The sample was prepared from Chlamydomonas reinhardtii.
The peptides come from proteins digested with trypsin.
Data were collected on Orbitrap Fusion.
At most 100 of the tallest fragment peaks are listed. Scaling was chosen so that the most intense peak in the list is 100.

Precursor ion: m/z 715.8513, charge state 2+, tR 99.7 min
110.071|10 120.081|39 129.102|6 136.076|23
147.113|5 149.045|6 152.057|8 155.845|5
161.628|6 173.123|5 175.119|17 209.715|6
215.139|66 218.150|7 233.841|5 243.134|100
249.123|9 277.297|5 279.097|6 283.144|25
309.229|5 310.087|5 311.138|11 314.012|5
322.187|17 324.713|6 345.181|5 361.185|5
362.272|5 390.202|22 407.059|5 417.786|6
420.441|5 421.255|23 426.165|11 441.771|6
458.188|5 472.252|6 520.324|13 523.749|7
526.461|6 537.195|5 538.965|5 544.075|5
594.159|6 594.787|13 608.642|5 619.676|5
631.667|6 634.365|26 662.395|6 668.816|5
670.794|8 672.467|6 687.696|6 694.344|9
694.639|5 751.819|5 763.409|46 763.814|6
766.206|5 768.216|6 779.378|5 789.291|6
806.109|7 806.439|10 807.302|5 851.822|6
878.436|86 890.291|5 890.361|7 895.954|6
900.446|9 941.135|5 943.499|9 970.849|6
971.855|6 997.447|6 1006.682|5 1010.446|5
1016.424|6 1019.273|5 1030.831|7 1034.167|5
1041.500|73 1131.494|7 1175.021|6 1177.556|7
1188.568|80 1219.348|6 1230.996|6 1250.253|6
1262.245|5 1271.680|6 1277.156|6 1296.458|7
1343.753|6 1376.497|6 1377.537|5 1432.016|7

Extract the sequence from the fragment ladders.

With a charge of 2+, the precursor at m/z 715.8513 amounts to 1429.688 Da as a neutral molecule.

y ladder (C-terminus first), start = water + proton (19.018):
y1 175.119: +156.101 = R
y2 322.187: +147.068 = F
y3 421.255: +99.068 = V
y4 520.324: +99.069 = V
y5 634.365: +114.041 = N
y6 763.409: +129.044 = E
y7 878.436: +115.027 = D
y8 1041.500: +163.064 = Y
y9 1188.568: +147.068 = F
Interval from the last y ion to the full peptide (MH+): 242.13 = a mass that would fit E + L/I, or K + N

The b series goes from the N-terminus, and its starting value is a proton (1.007):
b2 243.134: +242.127 = a mass that would fit E + L/I, or K + N
b3 390.202: +147.068 = F
b? 1010.446: +620.244 = a gap of unknown composition
Remaining mass between the last b ion and MH+ - H2O: 402.24 = a gap of unknown composition

These singly charged ions give only part of the sequence: (242.127 Da)FYDENVVFR.

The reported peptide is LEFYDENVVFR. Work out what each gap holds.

The gap of 242.127 is LE, calculated 242.127.
Total: 1429.688 Da calculated, 1429.688 Da from the precursor.

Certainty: near certain, 99%
Ion assignments: 243.134 is b2 | 878.436 is y7 | 1188.568 is y9 | 1041.500 is y8 | 215.139 is a2 | 763.409 is y6 | 120.081 is imm(F) | 634.365 is y5 | 283.144 is internal-FY-CO | 136.076 is imm(Y) | 421.255 is y3 | 390.202 is b3 | 322.187 is y2 | 175.119 is y1 | 594.787 is y9(2+) | 520.324 is y4 | 311.138 is internal-FY | 426.165 is internal-FYD | 279.097 is internal-YD | 1010.446 is b8 | 458.188 is internal-DENV